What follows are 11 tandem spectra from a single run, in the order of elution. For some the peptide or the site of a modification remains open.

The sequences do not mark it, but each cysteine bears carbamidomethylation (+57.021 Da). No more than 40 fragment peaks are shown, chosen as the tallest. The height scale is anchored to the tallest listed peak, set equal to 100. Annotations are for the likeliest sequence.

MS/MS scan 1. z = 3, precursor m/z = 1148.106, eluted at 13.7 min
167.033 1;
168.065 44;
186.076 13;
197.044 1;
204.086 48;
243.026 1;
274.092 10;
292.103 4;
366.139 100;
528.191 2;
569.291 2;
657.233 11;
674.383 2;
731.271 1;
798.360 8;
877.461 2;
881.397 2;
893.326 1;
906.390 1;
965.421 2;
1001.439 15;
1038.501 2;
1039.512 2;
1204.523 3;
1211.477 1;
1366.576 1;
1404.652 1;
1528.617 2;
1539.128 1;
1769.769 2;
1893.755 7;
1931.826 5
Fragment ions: no ion series assigned
Proposed sequence: unassigned

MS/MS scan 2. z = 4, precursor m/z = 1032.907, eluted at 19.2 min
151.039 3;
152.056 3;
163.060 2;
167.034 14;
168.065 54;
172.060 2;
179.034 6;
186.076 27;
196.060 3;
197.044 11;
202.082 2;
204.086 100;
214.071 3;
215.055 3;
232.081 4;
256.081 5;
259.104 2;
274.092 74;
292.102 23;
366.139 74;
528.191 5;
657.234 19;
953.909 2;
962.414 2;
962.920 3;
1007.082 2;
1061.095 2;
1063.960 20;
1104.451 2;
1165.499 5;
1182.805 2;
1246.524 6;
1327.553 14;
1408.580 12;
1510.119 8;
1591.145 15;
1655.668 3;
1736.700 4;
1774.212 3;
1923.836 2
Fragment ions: no ion series assigned
Proposed sequence: no peptide assigned

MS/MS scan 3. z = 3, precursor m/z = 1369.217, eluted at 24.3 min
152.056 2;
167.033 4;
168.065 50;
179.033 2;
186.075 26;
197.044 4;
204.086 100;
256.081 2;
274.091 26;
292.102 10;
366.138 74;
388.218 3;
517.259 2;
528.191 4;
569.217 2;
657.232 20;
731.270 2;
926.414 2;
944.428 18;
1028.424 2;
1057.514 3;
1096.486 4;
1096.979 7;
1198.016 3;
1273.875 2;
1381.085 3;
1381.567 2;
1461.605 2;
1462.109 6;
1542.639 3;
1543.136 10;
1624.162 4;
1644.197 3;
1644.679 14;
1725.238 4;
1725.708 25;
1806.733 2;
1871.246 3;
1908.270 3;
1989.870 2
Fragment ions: 168.065: HexNAc-2H2O oxonium; 186.075: HexNAc-H2O oxonium; 204.086: HexNAc oxonium; 274.091: NeuAc-H2O oxonium; 292.102: NeuAc oxonium; 366.138: HexHexNAc oxonium; 388.218: y(4); 517.259: y(5); 528.191: Hex2HexNAc oxonium; 657.232: HexHexNAcNeuAc oxonium; 926.414: y(9)-H2O; 944.428: y(9); 1028.424: b(9)-NH3; 1057.514: y(10); 1096.486: Y1²⁺; 1096.979: Y1²⁺ M+1; 1198.016: Y2²⁺
Proposed sequence: WN[Glycan:HexNAc5Hex5NeuAc1]NTGCQALPSQDEGPSK (probable, 90%)

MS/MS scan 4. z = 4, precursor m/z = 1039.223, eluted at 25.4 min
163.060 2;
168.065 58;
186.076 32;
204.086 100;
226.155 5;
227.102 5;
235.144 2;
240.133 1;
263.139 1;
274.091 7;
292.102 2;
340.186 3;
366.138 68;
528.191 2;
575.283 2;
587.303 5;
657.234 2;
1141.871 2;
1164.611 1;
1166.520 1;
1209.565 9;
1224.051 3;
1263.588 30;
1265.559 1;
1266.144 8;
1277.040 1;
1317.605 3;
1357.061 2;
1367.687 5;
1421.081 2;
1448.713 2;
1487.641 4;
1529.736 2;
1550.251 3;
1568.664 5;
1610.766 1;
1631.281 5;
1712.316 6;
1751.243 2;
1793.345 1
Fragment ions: no ion series assigned
Proposed sequence: unknown

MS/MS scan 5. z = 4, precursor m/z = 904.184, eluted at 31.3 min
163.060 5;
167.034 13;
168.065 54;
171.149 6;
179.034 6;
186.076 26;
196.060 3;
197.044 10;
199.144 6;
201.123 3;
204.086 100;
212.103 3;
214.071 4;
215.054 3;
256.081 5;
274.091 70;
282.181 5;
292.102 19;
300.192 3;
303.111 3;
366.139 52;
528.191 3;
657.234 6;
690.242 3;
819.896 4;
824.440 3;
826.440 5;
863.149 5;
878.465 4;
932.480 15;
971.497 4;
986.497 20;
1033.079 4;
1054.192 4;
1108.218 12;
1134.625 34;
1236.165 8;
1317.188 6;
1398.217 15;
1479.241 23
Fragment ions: no ion series assigned
Proposed sequence: none found

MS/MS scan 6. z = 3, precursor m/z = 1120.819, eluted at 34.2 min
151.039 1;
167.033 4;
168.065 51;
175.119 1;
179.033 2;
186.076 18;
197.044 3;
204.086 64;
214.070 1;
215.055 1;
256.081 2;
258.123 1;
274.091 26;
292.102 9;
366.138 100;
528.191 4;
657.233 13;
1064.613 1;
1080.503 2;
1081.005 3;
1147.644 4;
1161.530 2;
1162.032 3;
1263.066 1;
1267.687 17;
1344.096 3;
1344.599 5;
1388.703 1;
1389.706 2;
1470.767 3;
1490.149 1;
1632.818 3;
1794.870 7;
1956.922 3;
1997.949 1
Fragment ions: no ion series assigned
Proposed sequence: unassigned

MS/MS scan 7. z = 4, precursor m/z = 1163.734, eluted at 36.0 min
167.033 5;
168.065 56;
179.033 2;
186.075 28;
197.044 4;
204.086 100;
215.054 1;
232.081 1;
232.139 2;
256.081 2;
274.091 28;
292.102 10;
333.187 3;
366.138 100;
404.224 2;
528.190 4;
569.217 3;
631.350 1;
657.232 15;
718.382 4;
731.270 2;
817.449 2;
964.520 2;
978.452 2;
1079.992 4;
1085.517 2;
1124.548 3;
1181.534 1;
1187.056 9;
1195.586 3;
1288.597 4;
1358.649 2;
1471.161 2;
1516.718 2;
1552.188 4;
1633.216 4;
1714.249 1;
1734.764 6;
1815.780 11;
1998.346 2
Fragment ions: 168.065: HexNAc-2H2O oxonium; 186.075: HexNAc-H2O oxonium; 204.086: HexNAc oxonium; 232.139: y(2); 274.091: NeuAc-H2O oxonium; 292.102: NeuAc oxonium; 333.187: y(3); 366.138: HexHexNAc oxonium; 404.224: y(4); 528.190: Hex2HexNAc oxonium; 631.350: y(6); 657.232: HexHexNAcNeuAc oxonium; 718.382: y(7); 817.449: y(8); 964.520: y(9); 978.452: y(18)²⁺; 1085.517: Y0²⁺; 1124.548: y(10); 1187.056: Y1²⁺; 1195.586: y(11); 1288.597: Y2²⁺; 1358.649: y(12); 1516.718: y(14)
Proposed sequence: ITPNNN[Glycan:HexNAc6Hex6NeuAc1]GTYACFVSNLATGR (probable, 90%)

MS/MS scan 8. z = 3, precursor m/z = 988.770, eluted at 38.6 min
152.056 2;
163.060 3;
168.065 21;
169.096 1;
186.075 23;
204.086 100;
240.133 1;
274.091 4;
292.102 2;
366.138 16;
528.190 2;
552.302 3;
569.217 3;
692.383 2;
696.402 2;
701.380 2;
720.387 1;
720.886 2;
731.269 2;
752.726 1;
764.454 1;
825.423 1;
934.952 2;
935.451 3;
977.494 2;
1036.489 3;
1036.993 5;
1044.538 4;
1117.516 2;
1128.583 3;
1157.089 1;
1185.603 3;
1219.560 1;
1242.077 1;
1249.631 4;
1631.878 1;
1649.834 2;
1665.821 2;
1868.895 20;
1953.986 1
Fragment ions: no ion series assigned
Proposed sequence: unassigned

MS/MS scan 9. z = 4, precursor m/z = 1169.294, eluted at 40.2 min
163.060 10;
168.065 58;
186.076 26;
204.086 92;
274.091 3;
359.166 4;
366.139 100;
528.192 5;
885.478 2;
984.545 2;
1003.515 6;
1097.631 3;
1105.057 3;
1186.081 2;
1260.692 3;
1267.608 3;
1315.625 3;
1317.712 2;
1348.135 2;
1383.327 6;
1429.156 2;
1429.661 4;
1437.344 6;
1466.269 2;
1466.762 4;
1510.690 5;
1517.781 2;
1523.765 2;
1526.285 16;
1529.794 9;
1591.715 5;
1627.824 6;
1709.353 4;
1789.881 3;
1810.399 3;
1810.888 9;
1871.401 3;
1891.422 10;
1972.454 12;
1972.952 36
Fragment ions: 168.065: HexNAc-2H2O oxonium; 186.076: HexNAc-H2O oxonium; 204.086: HexNAc oxonium; 359.166: b(3); 366.139: HexHexNAc oxonium; 528.192: Hex2HexNAc oxonium; 885.478: b(8); 984.545: b(9); 1097.631: b(10); 1260.692: b(11); 1317.712: b(12); 1526.285: Y1²⁺; 1529.794: b(14); 1627.824: Y2²⁺; 1789.881: Y4²⁺
Proposed sequence: RSDSVILNVLYGPDAPTISPLNTSYR carrying about 1826 Da of N-glycan of unsettled composition (probable, 90%)

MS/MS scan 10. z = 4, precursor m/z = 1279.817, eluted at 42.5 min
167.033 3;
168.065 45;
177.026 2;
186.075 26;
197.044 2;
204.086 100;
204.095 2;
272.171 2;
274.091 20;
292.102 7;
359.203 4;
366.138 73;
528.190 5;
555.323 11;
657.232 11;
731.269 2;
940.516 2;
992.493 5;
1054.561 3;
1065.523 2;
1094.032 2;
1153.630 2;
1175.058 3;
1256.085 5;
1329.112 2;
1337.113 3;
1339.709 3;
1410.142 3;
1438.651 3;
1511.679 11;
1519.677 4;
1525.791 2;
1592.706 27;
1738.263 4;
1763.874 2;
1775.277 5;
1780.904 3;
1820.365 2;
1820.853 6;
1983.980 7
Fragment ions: no ion series assigned
Proposed sequence: no reliable match

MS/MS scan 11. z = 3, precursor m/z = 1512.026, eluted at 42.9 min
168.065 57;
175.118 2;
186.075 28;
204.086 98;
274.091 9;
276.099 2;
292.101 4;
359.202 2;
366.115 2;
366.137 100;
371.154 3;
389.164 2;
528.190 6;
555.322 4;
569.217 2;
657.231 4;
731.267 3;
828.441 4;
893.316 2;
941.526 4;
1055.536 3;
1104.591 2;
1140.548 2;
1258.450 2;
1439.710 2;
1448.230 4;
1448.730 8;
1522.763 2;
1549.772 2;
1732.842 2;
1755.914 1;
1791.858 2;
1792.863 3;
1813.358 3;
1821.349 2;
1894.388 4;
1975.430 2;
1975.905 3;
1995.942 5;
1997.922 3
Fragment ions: 168.065: HexNAc-2H2O oxonium; 175.118: y(1); 186.075: HexNAc-H2O oxonium; 204.086: HexNAc oxonium; 274.091: NeuAc-H2O oxonium; 292.101: NeuAc oxonium; 366.137: HexHexNAc oxonium; 371.154: b(4)-H2O; 389.164: b(4); 528.190: Hex2HexNAc oxonium; 657.231: HexHexNAcNeuAc oxonium; 828.441: b(8); 941.526: b(9); 1104.591: b(10); 1448.230: Y1²⁺; 1448.730: Y1²⁺ M+1; 1549.772: Y2²⁺; 1755.914: b(17)
Proposed sequence: SDSVILNVLYGPDAPTISPLNTSYR with an N-glycan of about 1841 Da, composition not settled, taking the precursor as the M+1 isotope peak (probable, 90%)

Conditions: The sample was digested using trypsin. These are HCD spectra.